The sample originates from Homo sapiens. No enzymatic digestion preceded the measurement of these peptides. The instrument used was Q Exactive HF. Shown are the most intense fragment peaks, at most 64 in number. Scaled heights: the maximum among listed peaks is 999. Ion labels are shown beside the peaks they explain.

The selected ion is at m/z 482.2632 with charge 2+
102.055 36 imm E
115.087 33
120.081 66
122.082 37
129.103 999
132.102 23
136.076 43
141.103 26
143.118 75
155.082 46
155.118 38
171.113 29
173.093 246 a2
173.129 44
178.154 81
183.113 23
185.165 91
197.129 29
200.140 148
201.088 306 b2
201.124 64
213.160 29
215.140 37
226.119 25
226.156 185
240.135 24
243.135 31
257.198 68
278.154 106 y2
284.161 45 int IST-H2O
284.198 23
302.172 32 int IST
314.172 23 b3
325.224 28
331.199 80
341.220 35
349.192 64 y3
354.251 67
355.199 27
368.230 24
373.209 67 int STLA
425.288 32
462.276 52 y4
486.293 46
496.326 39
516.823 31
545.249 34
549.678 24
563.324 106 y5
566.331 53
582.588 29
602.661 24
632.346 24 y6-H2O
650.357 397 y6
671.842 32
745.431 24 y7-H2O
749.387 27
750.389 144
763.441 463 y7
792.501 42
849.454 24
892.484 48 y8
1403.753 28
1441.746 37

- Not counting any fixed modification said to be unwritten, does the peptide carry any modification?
  No modification to report.

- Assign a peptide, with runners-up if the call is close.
  1. AEISTLAKM (secure)

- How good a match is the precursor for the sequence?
  Theoretical m/z = 482.2626, thus error = +1.2 ppm.

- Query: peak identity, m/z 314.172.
  m/z 314.172 = b3; the first 3 residues (AEI), charge 1+.